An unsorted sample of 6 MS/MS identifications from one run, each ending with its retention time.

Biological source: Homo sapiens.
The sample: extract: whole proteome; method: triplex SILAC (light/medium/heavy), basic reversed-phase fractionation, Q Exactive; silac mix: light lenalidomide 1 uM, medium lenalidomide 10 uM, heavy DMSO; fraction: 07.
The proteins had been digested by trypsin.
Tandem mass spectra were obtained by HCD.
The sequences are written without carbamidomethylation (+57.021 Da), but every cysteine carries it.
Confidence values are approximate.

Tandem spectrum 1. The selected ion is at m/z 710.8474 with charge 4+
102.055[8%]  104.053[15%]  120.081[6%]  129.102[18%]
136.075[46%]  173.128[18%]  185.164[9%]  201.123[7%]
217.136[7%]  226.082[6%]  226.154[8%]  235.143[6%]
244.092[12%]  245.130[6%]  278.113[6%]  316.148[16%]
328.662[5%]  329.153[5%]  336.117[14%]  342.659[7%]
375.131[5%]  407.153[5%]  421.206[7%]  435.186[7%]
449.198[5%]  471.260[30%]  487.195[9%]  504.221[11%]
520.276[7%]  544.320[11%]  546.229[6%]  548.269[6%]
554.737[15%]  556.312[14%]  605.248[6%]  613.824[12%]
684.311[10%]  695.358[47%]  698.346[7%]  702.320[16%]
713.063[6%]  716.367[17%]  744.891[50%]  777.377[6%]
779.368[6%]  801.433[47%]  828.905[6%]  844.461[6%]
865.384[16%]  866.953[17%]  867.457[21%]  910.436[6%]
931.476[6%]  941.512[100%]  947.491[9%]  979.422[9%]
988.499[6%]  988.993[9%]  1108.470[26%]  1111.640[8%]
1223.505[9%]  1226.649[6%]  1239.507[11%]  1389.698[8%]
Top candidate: KTCNPTYNEMLVYDGIPKGDLQQR (confident)
Labelled peaks: [(102.06, "imm. E"), (104.05, "imm. M"), (136.08, "imm. Y"), (217.14, "int. ML-CO"), (226.08, "int. NE-H2O"), (226.15, "int. PK"), (244.09, "int. NE"), (245.13, "int. ML"), (278.11, "int. YN"), (336.12, "int. YDG"), (342.66, "b6-H2O++"), (375.13, "int. NEM"), (407.15, "int. YNE"), (435.19, "int. VYDG"), (449.20, "int. YDGI"), (471.26, "y8++"), (487.20, "b4-NH3"), (504.22, "b4"), (544.32, "y4"), (546.23, "b9-NH3++"), (554.74, "b9++"), (556.31, "y10++"), (613.82, "y11++"), (684.31, "b6-H2O"), (695.36, "y12++"), (702.32, "b6"), (716.37, "y6"), (744.89, "y13++"), (801.43, "y14++"), (844.46, "y7"), (865.38, "b7"), (866.95, "y15++"), (867.46, "y15++ M+1"), (931.48, "y16++"), (941.51, "y8"), (979.42, "b8"), (988.50, "y17++"), (988.99, "y17++ M+1"), (1108.47, "b9"), (1226.65, "y11"), (1239.51, "b10"), (1389.70, "y12")]
RT: 60.2 min

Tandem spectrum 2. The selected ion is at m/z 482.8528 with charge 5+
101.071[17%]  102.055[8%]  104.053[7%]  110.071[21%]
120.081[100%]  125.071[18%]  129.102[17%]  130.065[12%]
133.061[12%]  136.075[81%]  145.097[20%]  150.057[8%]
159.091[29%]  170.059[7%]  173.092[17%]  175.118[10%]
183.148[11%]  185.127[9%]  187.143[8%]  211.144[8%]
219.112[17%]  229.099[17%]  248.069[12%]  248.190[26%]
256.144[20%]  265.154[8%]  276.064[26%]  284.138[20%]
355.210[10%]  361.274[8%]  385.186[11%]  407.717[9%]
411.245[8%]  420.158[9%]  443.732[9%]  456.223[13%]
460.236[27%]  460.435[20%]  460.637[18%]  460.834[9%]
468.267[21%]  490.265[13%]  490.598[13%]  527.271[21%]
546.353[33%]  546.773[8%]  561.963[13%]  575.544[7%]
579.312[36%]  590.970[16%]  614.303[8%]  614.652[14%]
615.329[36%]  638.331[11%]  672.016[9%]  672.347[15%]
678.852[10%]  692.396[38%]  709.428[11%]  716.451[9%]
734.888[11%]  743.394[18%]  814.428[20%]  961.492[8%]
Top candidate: IPWTAASSQLKEHFAQFGHVR (confident)
Labelled peaks: [(101.07, "imm. Q"), (102.06, "imm. E"), (110.07, "imm. H"), (120.08, "imm. F"), (159.09, "imm. W"), (175.12, "y1"), (183.15, "a2"), (211.14, "b2"), (385.19, "int. PWT"), (407.72, "y7++"), (411.25, "y3"), (456.22, "int. PWTA"), (460.24, "y20^5"), (460.44, "y20^5 M+1"), (460.64, "y20^5 M+2"), (460.83, "y20^5 M+3"), (468.27, "y4"), (490.27, "y12+++"), (490.60, "y12+++ M+1"), (561.96, "y14+++"), (590.97, "y15+++"), (614.30, "y10++"), (614.65, "y16+++"), (615.33, "y5"), (638.33, "y17+++"), (672.02, "y18+++"), (672.35, "y18+++ M+1"), (734.89, "y12++"), (743.39, "y6"), (814.43, "y7"), (961.49, "y8")]
RT: 66.3 min

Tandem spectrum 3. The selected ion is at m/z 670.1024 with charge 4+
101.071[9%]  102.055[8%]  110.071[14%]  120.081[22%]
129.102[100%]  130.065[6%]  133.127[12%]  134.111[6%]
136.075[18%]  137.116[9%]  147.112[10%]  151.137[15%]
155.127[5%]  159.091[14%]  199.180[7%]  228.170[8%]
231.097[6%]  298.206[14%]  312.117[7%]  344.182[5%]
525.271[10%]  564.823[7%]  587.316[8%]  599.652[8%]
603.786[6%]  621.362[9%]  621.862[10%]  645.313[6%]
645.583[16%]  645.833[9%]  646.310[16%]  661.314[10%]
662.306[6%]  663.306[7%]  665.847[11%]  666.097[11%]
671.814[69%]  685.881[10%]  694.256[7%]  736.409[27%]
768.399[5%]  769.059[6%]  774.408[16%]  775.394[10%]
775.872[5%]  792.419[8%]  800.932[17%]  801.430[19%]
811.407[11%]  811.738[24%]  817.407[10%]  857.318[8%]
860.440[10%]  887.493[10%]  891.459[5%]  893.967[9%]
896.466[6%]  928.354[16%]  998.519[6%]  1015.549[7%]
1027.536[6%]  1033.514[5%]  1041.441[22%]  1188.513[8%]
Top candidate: VKEQKDYWETELLQLKEQNQK (confident)
Labelled peaks: [(101.07, "imm. Q"), (102.06, "imm. E"), (129.10, "y1-H2O"), (136.08, "imm. Y"), (147.11, "y1"), (159.09, "imm. W"), (228.17, "b2"), (344.18, "int. TEL"), (564.82, "y9++"), (603.79, "b9++"), (621.36, "y10++"), (621.86, "y10++ M+1"), (645.31, "b10-H2O++"), (646.31, "y5"), (665.85, "p-NH3++++"), (666.10, "p-NH3++++ M+1"), (685.88, "y11++"), (736.41, "y12++"), (774.41, "y6"), (792.42, "y13-NH3++"), (800.93, "y13++"), (801.43, "y13++ M+1"), (817.41, "y19+++"), (887.49, "y7"), (891.46, "b7"), (893.97, "y14++"), (998.52, "y8-NH3"), (1015.55, "y8")]
RT: 58.4 min

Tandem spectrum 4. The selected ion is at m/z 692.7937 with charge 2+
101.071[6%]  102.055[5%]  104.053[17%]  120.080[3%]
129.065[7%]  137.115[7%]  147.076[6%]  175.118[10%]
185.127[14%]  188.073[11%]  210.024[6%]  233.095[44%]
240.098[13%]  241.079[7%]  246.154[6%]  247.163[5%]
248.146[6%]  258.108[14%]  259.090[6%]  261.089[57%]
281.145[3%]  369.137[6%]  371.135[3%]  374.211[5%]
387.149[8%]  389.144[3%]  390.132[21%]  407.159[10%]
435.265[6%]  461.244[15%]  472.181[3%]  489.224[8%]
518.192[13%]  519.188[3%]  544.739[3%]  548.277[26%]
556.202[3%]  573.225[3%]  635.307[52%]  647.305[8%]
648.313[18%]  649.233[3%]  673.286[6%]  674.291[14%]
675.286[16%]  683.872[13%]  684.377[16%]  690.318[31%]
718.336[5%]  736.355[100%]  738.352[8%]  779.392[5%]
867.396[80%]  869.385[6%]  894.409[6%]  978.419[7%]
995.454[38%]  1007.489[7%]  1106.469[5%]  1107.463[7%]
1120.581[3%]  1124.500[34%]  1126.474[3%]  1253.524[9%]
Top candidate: MEEQMTSSSQAR (confident)
Labelled peaks: [(101.07, "imm. Q"), (102.06, "imm. E"), (104.05, "imm. M"), (175.12, "y1"), (233.10, "a2"), (240.10, "int. EQ-H2O"), (241.08, "int. EE-H2O"), (246.15, "y2"), (258.11, "int. EQ"), (259.09, "int. EE"), (261.09, "b2"), (369.14, "int. EEQ-H2O"), (371.14, "int. EQM-H2O"), (374.21, "y3"), (387.15, "int. EEQ"), (389.14, "int. EQM"), (390.13, "b3"), (407.16, "int. MTSS"), (461.24, "y4"), (489.22, "y9-H2O++"), (518.19, "b4"), (548.28, "y5"), (635.31, "y6"), (649.23, "b5"), (736.36, "y7"), (867.40, "y8"), (978.42, "y9-NH3"), (995.45, "y9"), (1107.46, "y10-NH3"), (1124.50, "y10"), (1253.52, "y11")]
RT: 18.5 min

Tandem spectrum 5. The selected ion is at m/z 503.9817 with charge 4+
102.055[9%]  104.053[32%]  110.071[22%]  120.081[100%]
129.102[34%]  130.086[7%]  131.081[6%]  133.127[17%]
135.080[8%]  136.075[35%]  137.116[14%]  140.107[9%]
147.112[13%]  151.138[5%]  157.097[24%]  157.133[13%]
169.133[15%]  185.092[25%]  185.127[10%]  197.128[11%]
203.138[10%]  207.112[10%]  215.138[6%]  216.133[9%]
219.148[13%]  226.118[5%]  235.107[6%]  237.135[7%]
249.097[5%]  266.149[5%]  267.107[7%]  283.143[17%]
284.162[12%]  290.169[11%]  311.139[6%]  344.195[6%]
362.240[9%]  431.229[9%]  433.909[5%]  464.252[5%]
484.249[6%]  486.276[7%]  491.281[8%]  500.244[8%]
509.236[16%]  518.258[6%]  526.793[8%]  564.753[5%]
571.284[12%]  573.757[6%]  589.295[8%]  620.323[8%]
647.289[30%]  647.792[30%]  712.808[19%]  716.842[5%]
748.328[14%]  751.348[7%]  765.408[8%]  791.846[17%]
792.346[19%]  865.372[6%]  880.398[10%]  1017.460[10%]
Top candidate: SPVFSAMFEHEMEESKK (confident)
Labelled peaks: [(102.06, "imm. E"), (104.05, "imm. M"), (110.07, "imm. H"), (120.08, "imm. F"), (129.10, "y1-H2O"), (130.09, "y1-NH3"), (147.11, "y1"), (157.10, "a2"), (169.13, "int. PV-CO"), (185.09, "b2"), (197.13, "int. PV"), (207.11, "int. FS-CO"), (216.13, "int. SK"), (235.11, "int. FS"), (249.10, "int. EH-H2O"), (266.15, "b3-H2O"), (267.11, "int. EH"), (284.16, "b3"), (344.20, "int. PVF"), (362.24, "y3"), (431.23, "b4"), (491.28, "y4"), (500.24, "b5-H2O"), (509.24, "y8++"), (518.26, "b5"), (564.75, "y9-H2O++"), (571.28, "b6-H2O"), (573.76, "y9++"), (589.30, "b6"), (620.32, "y5"), (647.29, "y10++"), (647.79, "y10++ M+1"), (712.81, "y11++"), (748.33, "y12++"), (791.85, "y13++"), (792.35, "y13++ M+1"), (865.37, "y14++"), (880.40, "y7"), (1017.46, "y8")]
RT: 60.1 min

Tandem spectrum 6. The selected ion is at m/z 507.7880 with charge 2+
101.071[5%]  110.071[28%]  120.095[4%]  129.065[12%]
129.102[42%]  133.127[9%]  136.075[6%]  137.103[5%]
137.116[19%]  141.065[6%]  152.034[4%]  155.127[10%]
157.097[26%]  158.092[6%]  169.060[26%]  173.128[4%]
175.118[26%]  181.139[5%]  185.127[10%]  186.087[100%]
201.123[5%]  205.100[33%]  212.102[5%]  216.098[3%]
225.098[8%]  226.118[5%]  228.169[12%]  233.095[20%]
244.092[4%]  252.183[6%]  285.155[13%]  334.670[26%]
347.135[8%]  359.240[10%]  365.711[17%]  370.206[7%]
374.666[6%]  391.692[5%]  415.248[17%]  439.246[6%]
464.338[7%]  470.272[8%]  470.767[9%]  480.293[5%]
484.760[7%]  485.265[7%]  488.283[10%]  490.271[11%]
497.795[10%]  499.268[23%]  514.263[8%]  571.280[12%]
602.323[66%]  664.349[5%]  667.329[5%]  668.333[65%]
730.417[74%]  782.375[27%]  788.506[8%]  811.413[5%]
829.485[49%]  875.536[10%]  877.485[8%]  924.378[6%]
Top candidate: GQVKNEALR (confident)
Labelled peaks: [(101.07, "imm. Q"), (158.09, "a2"), (169.06, "b2-NH3"), (175.12, "y1"), (185.13, "int. AL"), (186.09, "b2"), (216.10, "int. NE-CO"), (228.17, "int. VK"), (244.09, "int. NE"), (285.16, "b3"), (359.24, "y3"), (365.71, "y6++"), (415.25, "y7++"), (470.27, "y4-H2O"), (470.77, "y8-NH3++"), (488.28, "y4"), (499.27, "p-NH3++"), (602.32, "y5"), (730.42, "y6"), (829.49, "y7")]
RT: 10.0 min